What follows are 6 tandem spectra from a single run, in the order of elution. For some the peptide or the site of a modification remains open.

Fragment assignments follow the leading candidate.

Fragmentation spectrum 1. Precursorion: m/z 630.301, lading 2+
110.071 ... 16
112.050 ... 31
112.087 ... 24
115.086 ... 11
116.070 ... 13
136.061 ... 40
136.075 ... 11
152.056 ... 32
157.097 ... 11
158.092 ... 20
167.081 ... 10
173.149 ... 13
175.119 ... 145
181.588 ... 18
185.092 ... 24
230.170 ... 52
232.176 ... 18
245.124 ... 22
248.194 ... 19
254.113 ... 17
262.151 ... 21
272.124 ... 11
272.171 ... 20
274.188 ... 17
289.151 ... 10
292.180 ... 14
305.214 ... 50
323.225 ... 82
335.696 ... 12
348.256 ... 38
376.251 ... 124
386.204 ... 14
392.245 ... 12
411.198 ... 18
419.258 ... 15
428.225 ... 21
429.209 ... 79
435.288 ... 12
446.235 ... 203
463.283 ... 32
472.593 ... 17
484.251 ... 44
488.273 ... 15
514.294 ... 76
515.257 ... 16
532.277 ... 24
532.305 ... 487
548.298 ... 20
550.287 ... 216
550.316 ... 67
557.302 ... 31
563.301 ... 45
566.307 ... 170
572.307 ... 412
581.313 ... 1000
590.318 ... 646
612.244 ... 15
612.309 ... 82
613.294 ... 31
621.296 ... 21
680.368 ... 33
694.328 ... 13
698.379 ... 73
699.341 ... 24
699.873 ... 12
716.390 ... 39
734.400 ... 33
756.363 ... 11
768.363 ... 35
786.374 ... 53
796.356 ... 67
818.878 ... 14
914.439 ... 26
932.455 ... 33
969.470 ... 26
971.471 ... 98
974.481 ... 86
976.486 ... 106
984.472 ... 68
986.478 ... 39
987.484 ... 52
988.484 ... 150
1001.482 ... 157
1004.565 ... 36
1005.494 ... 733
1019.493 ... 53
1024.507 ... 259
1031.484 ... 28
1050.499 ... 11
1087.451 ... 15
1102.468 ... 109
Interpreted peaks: 175.119: y1, 262.151: y2, 446.235: y4, 376.251: b1, 463.283: b2, 550.316: b3, 158.092: y1-NH3, 245.124: y2-NH3, 428.225: y4-H2O, 429.209: y4-NH3, 515.257: y5-H3PO4, 612.309: y6-H3PO4, 699.341: y7-H3PO4, 786.374: y8-H3PO4, 532.305: b3-H2O, 716.390: b5-H3PO4, 796.356: b5-H2O, 348.256: a1, 435.288: a2, 581.313: prec-H3PO4^2, 621.296: prec-H2O^2, 254.113: internal-SSP-H2O, 272.124: internal-SSP, 112.087: immonium R-NH3, 305.214: intact tag
Best match: (tmtpro)-ASSPS(ph)PSSR
Probability: 0.70
Other possibilities: (tmtpro)-ASS(ph)PSPSSR [0.25]
Localization is not certain.
From protein: Kinesin-like protein KIF18B (Kif18b, Q6PFD6); Location: 675-683

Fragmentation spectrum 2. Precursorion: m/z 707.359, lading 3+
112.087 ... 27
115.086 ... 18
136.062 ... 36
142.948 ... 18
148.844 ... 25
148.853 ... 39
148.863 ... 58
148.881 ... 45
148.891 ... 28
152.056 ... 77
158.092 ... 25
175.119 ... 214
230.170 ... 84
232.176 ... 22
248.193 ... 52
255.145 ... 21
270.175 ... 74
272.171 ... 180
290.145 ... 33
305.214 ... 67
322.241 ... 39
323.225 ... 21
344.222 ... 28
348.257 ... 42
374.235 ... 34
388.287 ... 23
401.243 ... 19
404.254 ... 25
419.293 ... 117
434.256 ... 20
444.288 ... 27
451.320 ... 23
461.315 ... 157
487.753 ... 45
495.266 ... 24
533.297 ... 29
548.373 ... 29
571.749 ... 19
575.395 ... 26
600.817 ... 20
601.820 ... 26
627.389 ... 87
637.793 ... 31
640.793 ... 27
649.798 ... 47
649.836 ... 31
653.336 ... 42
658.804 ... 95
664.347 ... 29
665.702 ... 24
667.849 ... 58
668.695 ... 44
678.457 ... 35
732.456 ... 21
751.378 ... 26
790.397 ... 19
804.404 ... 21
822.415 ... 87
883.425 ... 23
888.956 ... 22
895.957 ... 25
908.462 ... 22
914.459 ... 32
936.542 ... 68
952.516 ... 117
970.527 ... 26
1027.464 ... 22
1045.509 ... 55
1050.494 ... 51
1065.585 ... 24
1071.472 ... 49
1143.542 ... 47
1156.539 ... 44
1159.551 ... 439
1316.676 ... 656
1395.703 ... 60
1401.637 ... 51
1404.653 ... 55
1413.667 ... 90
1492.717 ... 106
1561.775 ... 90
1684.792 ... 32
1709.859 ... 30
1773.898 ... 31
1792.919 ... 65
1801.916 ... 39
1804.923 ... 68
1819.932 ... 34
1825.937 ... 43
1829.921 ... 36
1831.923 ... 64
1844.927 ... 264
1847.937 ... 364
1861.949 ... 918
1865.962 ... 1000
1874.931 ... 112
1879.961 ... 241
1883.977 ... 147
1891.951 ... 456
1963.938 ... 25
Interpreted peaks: 175.119: y1, 678.457: y3, 404.254: y4^2, 936.542: y5, 1065.585: y6, 533.297: y6^2, 1395.703: y10, 461.315: b1, 158.092: y1-NH3, 1561.775: y12-H3PO4, 627.389: b3-H3PO4, 112.087: immonium R-NH3, 305.214: intact tag
Best match: (tmtpro)-RPS(ph)SGGEEEEK(tmtpro)AR
Probability: 0.85
Other possibilities: none of these [0.15]
Modifications: a TMTpro tag on the N-terminus, phosphorylation on S3 and a TMTpro tag on K11; Elemental formula: C72[13C]14H145N22[15N]4O33P; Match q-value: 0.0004; From protein: Cell cycle and apoptosis regulator protein 2 (Ccar2, Q8VDP4); Location: 623-635; Stretches of unproven order: P2-S3, S4-E7, K11-A12

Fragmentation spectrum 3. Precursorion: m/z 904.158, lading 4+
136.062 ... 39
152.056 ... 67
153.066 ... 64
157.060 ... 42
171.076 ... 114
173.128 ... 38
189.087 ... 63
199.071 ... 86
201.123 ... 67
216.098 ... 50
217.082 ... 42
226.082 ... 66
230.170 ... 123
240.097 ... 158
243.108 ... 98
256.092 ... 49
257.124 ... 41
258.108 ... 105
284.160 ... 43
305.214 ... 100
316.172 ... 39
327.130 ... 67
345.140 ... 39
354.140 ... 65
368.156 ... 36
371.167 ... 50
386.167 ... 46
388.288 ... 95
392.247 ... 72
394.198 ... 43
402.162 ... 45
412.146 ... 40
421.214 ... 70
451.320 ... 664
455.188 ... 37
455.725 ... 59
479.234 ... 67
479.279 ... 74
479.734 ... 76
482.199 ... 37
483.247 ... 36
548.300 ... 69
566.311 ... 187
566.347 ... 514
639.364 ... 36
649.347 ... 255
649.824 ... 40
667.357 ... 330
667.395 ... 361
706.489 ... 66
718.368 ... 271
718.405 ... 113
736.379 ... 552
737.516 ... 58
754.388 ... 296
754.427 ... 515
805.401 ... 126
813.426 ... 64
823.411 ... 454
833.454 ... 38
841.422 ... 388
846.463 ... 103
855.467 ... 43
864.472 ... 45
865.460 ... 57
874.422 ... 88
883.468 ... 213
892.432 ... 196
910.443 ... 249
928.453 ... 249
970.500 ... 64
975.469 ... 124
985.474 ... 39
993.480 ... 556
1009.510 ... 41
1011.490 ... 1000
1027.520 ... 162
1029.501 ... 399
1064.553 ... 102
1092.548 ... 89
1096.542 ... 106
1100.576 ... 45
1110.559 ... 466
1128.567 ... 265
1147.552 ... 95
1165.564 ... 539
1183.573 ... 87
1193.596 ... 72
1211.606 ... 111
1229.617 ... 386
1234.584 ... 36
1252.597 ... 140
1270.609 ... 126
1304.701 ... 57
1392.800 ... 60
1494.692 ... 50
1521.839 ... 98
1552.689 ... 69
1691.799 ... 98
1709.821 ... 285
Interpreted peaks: 451.320: y1, 566.347: y2, 667.395: y3, 754.427: y4, 883.468: y5, 970.500: y6, 1027.520: y7, 392.247: b1, 479.279: b2, 566.311: b3, 667.357: b4, 754.388: b5, 841.422: b6, 928.453: b7, 1029.501: b8, 1128.567: b9, 1229.617: b10, 865.460: y5-H2O, 1009.510: y7-H2O, 1096.542: y8-H3PO4, 1183.573: y9-H3PO4, 1270.609: y10-H3PO4, 548.300: b3-H2O, 649.347: b4-H2O, 736.379: b5-H2O, 823.411: b6-H2O, 910.443: b7-H2O, 1011.490: b8-H2O, 1110.559: b9-H2O, 1211.606: b10-H2O, 639.364: a4, 813.426: a6, 1100.576: a9, 171.076: internal-ST-H2O, 173.128: internal-TV-CO, 189.087: internal-ST, 199.071: internal-SE-H2O, 201.123: internal-TV, 216.098: internal-QS, 217.082: internal-SE, 240.097: internal-EQ-H2O, 243.108: internal-QN, 257.124: internal-QQ, 258.108: internal-EQ, 327.130: internal-SEQ-H2O, 345.140: internal-SEQ, 368.156: internal-EQQ-H2O, 371.167: internal-QQN, 386.167: internal-EQQ, 402.162: internal-GSEQ, 305.214: intact tag
Best match: (tmtpro)-SSSTSSSTVTSSAGSEQQNQSSS(ph)GSESTDK(tmtpro)
Probability: 0.70
Other possibilities: (tmtpro)-SSSTSSSTVTSSAGSEQQNQSS(ph)SGSESTDK(tmtpro) [0.20]
Localization is not certain.
From protein: RING1 and YY1-binding protein (Rybp, Q8CCI5); Location: 179-208

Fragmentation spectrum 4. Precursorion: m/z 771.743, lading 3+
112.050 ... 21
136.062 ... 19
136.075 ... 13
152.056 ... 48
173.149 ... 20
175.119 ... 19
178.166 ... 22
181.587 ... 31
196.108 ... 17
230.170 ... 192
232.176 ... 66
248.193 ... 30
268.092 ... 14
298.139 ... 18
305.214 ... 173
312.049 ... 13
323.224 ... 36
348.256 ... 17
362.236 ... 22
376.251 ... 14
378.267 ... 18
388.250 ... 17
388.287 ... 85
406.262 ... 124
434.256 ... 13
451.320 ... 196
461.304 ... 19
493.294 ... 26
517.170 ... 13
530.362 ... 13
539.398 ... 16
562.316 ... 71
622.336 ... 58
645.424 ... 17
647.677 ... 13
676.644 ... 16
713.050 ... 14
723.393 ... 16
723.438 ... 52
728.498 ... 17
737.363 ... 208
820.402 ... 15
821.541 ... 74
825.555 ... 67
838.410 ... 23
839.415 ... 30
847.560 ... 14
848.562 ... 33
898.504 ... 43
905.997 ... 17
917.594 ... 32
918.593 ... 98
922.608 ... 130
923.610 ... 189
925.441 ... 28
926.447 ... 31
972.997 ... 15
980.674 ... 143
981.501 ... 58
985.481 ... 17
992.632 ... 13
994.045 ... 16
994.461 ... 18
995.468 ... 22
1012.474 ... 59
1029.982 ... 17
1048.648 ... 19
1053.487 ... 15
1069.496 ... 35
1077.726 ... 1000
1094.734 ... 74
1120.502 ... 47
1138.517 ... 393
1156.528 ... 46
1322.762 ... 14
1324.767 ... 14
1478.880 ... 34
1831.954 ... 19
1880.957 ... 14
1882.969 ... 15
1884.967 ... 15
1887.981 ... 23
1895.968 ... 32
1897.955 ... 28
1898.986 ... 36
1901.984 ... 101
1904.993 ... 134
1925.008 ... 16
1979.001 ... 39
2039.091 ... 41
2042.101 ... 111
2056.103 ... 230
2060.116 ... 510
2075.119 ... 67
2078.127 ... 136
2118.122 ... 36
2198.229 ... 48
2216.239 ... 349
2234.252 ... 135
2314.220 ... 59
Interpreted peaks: 451.320: y1, 980.674: y3, 1077.726: y4, 406.262: b1, 493.294: b2, 622.336: b3, 737.363: b4, 838.410: b5, 925.441: b6, 1012.474: b7, 1069.496: b8, 1478.880: y9-H3PO4, 820.402: b5-H2O, 994.461: b7-H2O, 1138.517: b9-H3PO4, 378.267: a1, 305.214: intact tag, 926.447: b6+i, 995.468: b7-H2O+i
Best match: (tmtpro)-TSEDTSSGS(ph)PPK(tmtpro)K(tmtpro)
Probability: 0.99
Modifications: a TMTpro tag on the N-terminus, phosphorylation on S9, a TMTpro tag on K12 and a TMTpro tag on K13; Elemental formula: C77[13C]21H165N18[15N]6O36P; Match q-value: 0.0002; From protein: Apoptosis inhibitor 5 (Api5, O35841); Location: 456-468; Stretches of unproven order: P11-K12

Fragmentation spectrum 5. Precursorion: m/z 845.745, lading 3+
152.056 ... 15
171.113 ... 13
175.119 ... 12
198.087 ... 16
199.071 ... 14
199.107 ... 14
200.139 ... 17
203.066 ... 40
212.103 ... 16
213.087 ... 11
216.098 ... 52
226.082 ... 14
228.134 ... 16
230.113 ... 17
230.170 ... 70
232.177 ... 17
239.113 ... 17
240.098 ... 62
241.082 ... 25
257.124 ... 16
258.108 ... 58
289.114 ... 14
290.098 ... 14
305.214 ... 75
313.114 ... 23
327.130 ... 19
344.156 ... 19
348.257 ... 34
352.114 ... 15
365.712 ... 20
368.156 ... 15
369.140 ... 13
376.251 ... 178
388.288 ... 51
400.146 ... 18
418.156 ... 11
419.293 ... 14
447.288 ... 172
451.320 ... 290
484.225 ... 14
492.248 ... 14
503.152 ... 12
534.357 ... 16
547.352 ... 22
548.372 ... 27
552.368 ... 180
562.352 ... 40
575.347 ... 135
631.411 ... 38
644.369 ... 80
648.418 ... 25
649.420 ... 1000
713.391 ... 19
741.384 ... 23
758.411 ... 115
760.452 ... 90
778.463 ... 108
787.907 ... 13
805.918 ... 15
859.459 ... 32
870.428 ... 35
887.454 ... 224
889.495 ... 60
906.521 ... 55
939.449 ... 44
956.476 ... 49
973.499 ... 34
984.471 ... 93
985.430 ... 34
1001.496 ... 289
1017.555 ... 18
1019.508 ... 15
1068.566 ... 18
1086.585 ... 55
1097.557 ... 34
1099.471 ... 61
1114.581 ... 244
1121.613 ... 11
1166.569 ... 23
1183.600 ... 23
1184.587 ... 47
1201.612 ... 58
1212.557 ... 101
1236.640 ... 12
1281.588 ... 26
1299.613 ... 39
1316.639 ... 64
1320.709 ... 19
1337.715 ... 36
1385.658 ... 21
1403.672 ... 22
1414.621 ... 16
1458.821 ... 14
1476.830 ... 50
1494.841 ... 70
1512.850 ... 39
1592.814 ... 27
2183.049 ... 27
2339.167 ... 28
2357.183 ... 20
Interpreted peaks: 451.320: y1, 552.368: y2, 649.420: y3, 778.463: y4, 906.521: y5, 1121.613: y7, 1236.640: y8, 376.251: b1, 447.288: b2, 575.347: b3, 985.430: b6, 1099.471: b7, 1212.557: b8, 1414.621: b10, 534.357: y2-H2O, 631.411: y3-H2O, 760.452: y4-H2O, 889.495: y5-NH3, 1017.555: y6-NH3, 644.369: b4-H3PO4, 758.411: b5-H3PO4, 887.454: b6-H3PO4, 1001.496: b7-H3PO4, 1114.581: b8-H3PO4, 1201.612: b9-H3PO4, 1281.588: b9-H2O, 1316.639: b10-H3PO4, 1403.672: b11-H3PO4, 348.257: a1, 419.293: a2, 547.352: a3, 171.113: internal-PT-CO, 198.087: internal-SQ-H2O, 199.107: internal-PT, 200.139: internal-NL-CO, 203.066: internal-SD, 216.098: internal-SQ, 228.134: internal-NL, 230.113: internal-QE-CO, 240.098: internal-QE-H2O, 257.124: internal-QQ, 258.108: internal-QE, 290.098: internal-SDS, 344.156: internal-SQQ, 418.156: internal-SDSQ, 305.214: intact tag
Best match: (tmtpro)-AAQS(ph)NENLSDSQQEPTK(tmtpro)
Probability: 0.99
Modifications: a TMTpro tag on the N-terminus, phosphorylation on S4 and a TMTpro tag on K17; Elemental formula: C89[13C]14H170N25[15N]4O42P; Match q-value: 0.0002; From protein: YLP motif-containing protein 1 (Ylpm1, D3YWX2); Location: 894-910; Stretches of unproven order: S4-E6, S11-Q12

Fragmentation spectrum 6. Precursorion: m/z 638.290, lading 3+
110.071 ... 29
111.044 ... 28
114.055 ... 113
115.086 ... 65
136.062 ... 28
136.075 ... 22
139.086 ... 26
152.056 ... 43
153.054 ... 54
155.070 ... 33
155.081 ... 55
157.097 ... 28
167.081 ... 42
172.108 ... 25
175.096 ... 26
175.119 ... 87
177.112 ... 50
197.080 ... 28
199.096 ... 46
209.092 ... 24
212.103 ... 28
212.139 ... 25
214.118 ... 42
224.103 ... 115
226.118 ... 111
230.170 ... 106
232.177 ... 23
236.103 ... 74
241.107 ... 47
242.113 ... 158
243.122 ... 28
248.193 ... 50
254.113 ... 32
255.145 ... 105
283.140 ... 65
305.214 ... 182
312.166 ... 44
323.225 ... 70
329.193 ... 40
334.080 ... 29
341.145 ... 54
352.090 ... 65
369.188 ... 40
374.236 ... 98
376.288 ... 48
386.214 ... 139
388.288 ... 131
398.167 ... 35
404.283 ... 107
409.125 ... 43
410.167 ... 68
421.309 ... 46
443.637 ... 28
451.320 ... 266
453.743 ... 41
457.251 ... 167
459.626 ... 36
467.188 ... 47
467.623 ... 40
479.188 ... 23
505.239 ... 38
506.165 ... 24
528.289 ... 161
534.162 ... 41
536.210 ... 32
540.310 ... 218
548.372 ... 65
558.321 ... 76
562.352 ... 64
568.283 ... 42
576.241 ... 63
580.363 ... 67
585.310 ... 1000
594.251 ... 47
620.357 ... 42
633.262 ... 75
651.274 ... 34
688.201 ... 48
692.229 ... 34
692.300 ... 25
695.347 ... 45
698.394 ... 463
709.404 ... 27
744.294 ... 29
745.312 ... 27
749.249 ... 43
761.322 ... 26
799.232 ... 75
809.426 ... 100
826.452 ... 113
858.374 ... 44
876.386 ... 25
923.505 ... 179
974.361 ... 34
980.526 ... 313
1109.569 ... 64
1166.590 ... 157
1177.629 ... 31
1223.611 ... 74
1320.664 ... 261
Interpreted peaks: 175.119: y1, 329.193: y3, 386.214: y4, 457.251: y5, 528.289: y6, 585.310: y7, 698.394: y8, 826.452: y9, 923.505: y10, 980.526: y11, 1109.569: y12, 1166.590: y13, 1223.611: y14, 1320.664: y15, 114.055: b1, 242.113: b2, 255.145: y2-NH3, 312.166: y3-NH3, 369.188: y4-NH3, 568.283: y7-NH3, 809.426: y9-NH3, 453.743: y10-NH3^2, 695.347: y16-H3PO4^2, 224.103: b2-H2O, 214.118: a2, 155.081: internal-PG, 212.103: internal-PGG, 226.118: internal-QP, 283.140: internal-GPQ, 334.080: internal-PSS(ph)-H2O, 341.145: internal-PGGE, 352.090: internal-PSS(ph), 398.167: internal-PGGEG, 506.165: internal-PSS(ph)PG
Best match: (ac)-AQPSS(ph)PGGEGPQLGAAGGPR
Probability: 0.85
Other possibilities: (ac)-AQPS(ph)SPGGEGPQLGAAGGPR [0.15]
Localization is not certain.
Modifications: acetylation on the N-terminus and phosphorylation on S5; Elemental formula: C76H122N25O31P; From protein: Spire type actin nucleation factor 1 (Spire1, A0A5H1ZRL1); Location: 2-21; Stretches of unproven order: P3-S5, G18-P19

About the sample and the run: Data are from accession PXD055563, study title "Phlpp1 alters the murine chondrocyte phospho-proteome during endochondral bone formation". Taxon: Mus musculus. The enzyme used for digestion was trypsin. MS instrument: Orbitrap Fusion Lumos.